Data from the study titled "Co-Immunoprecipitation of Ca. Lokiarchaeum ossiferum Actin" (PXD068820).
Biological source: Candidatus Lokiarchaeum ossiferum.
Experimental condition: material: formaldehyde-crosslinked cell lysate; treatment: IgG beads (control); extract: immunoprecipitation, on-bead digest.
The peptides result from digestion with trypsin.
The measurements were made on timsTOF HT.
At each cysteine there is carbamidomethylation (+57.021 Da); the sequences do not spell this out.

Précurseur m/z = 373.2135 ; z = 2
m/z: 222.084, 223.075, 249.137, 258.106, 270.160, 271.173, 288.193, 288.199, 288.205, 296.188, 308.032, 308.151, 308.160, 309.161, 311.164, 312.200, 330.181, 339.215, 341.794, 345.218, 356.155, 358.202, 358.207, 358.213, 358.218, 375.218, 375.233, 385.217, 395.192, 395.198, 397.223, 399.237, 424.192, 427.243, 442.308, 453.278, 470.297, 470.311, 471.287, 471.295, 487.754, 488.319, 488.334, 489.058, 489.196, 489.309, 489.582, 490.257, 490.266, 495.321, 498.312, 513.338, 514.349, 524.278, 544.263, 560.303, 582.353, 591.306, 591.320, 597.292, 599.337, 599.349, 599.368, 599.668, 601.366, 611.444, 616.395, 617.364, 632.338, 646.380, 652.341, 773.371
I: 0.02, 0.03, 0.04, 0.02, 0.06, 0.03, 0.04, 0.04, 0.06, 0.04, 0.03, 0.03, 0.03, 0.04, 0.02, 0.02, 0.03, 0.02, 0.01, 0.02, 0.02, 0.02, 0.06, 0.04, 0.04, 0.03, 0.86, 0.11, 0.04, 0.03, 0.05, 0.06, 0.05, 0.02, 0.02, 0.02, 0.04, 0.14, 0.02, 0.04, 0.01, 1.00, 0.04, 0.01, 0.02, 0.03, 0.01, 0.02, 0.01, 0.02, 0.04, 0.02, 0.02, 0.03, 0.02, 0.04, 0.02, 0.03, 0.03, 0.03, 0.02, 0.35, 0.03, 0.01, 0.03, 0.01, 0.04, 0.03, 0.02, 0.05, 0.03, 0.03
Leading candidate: GAELSLR
Probability: 90%
Could also be: -
PTMs: none
Chemical formula: C31H56N10O11
Theoretical neutral mass: 744.4130 Da
Error: -0.7 ppm
Share of listed intensity explained: 59%
Bonds covered: 4 of 6
Source protein: Tryptophanase (NEF87_003684, A0ABY6HY85)
Position in protein: 521-527
Ions assigned: 258.106 -> b3 | 271.173 -> y2-NH3 | 288.205 -> y2 | 358.207 -> y3-NH3 | 375.233 -> y3 | 470.311 -> y4-H2O | 471.295 -> y4-NH3 | 488.319 -> y4 | 599.349 -> y5-H2O | 617.364 -> y5